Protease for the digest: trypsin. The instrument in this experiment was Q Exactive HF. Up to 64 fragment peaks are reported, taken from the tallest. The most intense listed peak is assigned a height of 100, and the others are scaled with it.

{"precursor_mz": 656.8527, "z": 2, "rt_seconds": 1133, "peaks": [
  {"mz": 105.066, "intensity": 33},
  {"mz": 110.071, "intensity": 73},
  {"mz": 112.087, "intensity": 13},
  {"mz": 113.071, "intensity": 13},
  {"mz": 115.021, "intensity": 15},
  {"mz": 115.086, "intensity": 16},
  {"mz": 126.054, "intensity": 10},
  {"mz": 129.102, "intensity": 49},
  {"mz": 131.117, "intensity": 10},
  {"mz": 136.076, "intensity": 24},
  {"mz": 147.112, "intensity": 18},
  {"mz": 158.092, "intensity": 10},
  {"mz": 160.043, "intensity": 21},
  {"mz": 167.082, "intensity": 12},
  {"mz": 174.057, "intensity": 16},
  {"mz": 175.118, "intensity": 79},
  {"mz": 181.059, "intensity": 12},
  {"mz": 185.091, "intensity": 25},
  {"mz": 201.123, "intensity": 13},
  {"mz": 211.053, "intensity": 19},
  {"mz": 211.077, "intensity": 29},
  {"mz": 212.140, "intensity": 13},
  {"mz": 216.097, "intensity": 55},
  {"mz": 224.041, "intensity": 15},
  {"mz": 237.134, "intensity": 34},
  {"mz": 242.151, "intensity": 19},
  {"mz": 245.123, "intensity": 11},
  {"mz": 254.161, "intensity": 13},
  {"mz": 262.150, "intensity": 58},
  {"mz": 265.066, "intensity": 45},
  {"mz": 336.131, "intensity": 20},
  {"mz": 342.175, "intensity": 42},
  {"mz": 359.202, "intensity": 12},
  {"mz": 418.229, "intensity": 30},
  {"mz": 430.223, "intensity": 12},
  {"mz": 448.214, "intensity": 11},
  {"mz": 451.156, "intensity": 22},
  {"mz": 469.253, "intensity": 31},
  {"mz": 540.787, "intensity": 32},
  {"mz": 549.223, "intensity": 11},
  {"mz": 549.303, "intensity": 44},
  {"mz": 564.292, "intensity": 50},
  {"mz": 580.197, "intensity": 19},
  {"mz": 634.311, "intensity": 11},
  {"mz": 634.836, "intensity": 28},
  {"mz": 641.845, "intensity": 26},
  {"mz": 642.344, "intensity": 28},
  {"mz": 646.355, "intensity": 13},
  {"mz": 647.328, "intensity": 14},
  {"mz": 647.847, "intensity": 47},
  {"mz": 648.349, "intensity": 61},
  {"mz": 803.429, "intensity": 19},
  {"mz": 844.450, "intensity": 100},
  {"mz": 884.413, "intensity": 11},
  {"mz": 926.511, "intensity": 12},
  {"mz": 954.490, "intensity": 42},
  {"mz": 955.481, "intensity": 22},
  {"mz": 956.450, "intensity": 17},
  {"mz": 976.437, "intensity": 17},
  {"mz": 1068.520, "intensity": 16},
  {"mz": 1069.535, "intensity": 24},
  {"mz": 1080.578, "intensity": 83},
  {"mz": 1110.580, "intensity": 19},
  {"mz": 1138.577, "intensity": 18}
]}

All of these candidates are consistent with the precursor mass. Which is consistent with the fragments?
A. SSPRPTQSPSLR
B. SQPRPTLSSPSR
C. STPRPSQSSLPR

SQPRPTLSSPSR, labeled B. How many b and y ions match? 2 for A, 10 for B and 2 for C.

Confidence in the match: 99%
Assignments: y8 (844.450); y10-NH3 (1080.578); y1 (175.118); prec-H2O^2 13C (648.349); y2 (262.150); b2 (216.097); prec-H2O^2 (647.847); y10^2 (549.303); y3-NH3 (342.175); b9 (954.490); y10-NH3^2 (540.787); b4 (469.253); internal SP (185.091); a11 (1110.580); b11 (1138.577); internal LS (201.123); R-NH3 immonium (112.087); internal PR (254.161); y6 (646.355); internal SP-H2O (167.082); y3 (359.202); y2-NH3 (245.123); y1-NH3 (158.092)